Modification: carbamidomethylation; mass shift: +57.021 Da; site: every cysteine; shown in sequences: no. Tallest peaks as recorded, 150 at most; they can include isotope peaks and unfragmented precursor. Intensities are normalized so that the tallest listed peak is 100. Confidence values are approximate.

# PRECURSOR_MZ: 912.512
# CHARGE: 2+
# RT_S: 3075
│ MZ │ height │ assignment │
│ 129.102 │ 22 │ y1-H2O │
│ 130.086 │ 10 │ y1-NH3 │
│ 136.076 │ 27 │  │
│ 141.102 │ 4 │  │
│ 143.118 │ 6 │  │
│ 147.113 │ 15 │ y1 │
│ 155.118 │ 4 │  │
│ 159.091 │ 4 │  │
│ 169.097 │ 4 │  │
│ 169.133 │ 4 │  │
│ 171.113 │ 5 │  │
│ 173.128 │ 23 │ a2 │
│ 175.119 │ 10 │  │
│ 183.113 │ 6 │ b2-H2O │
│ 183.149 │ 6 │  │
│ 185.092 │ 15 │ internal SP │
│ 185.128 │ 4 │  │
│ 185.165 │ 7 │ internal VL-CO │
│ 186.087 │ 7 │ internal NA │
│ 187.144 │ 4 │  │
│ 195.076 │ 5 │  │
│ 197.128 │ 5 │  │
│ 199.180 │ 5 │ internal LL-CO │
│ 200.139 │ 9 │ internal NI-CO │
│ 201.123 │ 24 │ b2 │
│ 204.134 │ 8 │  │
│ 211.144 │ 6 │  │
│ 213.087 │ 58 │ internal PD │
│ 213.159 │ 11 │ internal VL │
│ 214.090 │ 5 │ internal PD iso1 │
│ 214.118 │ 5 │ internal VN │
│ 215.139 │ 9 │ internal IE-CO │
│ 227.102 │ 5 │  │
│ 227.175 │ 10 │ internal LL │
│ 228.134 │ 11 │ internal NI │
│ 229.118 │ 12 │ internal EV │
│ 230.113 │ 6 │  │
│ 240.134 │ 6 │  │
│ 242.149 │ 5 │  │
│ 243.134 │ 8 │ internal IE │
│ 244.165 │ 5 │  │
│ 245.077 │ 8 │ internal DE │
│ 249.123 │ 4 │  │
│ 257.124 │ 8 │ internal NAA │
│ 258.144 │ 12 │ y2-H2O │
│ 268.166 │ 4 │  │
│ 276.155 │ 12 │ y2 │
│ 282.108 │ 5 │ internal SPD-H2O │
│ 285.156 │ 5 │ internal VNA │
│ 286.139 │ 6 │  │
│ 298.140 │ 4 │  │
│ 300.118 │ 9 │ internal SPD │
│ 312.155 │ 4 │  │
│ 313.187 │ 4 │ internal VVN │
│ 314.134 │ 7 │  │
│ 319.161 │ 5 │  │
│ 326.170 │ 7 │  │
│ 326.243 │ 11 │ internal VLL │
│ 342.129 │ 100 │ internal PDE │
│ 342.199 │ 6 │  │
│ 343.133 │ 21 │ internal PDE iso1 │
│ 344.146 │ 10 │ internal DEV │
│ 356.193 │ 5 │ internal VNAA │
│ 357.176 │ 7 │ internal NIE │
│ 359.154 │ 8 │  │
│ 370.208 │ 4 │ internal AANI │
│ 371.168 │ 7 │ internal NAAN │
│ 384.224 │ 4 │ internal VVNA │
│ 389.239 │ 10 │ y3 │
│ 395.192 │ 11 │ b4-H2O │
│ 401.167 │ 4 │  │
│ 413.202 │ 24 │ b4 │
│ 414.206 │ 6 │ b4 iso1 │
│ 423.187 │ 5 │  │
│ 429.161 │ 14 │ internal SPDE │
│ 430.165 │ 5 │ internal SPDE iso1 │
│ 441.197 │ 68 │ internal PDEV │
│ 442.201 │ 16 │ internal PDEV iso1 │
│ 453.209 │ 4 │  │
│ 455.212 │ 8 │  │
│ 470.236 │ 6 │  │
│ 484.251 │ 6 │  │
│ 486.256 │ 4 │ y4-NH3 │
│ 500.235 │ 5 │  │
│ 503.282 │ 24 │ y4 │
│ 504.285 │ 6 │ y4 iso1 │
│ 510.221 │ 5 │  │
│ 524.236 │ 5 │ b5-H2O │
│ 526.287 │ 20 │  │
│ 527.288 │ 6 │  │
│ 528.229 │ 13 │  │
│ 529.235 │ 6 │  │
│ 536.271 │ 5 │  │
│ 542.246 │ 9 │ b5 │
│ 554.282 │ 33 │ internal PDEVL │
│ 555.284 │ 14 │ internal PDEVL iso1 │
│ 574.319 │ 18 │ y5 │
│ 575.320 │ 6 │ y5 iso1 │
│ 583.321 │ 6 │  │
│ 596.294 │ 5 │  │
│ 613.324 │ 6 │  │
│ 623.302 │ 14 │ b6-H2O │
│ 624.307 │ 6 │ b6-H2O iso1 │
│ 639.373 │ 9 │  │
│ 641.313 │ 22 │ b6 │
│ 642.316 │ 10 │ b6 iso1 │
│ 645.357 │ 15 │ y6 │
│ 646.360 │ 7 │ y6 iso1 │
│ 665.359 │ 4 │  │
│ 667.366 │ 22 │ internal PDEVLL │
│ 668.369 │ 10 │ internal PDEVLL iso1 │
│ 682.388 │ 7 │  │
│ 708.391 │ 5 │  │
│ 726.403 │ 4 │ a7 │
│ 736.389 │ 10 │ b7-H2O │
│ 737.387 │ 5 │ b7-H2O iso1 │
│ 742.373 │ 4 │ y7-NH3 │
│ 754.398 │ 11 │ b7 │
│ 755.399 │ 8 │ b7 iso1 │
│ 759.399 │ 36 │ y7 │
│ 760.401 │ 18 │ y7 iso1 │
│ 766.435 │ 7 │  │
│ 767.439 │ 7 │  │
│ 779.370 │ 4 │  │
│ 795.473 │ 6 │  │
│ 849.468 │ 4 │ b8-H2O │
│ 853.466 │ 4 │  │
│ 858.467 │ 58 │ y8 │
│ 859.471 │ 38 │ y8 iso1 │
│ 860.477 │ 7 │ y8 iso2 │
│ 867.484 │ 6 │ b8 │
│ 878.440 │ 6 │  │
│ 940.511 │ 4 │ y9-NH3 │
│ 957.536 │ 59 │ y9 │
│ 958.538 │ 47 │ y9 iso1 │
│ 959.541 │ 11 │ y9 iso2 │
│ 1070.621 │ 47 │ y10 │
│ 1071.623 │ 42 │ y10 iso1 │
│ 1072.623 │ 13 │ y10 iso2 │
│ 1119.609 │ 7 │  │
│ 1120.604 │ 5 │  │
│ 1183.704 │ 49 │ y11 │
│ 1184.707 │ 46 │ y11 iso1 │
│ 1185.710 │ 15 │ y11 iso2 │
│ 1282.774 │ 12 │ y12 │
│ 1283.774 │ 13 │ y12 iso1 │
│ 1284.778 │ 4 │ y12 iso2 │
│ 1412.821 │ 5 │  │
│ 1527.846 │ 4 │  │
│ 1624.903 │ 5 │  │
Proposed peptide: LSPDEVLLVVNAANIEK 0.99
Calculated mass: 1823.0040 Da; Explained intensity: 79%; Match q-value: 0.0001; Protein match: Aminomethyltransferase (gcvT, B5Y9D5); Protein positions: 102-118

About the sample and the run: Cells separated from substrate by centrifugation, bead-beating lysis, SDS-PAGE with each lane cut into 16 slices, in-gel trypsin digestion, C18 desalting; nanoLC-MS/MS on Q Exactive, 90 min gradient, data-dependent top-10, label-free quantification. Recorded for this sample: organism: SEM1b microbial consortium (Ruminiclostridium thermocellum, Coprothermobacter proteolyticus, Methanothermobacter thermautotrophicus and others); material: cells from culture; medium: spruce cellulose medium; time: 13 h. The digest was prepared with trypsin. Peptides were fragmented with HCD and the spectra were recorded on Q Exactive.